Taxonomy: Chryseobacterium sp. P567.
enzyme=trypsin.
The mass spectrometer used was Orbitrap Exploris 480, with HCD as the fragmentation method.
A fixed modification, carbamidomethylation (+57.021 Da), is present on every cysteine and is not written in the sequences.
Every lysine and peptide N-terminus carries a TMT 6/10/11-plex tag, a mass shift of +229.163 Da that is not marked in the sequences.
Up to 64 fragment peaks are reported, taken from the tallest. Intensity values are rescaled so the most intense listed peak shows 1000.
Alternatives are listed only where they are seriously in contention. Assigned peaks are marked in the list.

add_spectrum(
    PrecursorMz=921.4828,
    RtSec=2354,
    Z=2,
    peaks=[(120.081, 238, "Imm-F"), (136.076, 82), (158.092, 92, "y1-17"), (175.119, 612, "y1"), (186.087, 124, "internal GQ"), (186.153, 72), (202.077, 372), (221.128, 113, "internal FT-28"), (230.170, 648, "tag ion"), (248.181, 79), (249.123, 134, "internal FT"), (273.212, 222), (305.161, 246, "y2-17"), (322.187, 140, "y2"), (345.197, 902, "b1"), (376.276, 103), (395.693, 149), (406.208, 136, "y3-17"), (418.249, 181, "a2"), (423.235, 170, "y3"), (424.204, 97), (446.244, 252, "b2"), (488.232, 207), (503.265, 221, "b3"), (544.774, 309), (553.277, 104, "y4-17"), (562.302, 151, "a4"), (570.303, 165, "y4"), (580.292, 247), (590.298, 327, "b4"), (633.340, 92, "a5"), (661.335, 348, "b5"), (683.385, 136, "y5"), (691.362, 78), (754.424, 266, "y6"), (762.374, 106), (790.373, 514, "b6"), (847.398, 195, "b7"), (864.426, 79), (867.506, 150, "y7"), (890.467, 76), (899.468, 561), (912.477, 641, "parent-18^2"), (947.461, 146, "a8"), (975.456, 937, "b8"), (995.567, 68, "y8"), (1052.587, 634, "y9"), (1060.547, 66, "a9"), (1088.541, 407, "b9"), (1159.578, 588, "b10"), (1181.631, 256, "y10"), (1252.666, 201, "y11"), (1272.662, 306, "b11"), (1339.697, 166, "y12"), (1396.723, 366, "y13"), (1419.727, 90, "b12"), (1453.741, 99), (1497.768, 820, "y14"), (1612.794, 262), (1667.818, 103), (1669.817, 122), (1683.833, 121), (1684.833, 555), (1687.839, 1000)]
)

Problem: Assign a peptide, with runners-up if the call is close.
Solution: DTGSAEGQIALFTFR, 0.99

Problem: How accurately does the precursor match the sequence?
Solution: From the calculated m/z, 921.4834, an error of -0.6 ppm follows.

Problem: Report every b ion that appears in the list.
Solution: b1, b2, b3, b4, b5, b6, b7, b8, b9, b10, b11 and b12.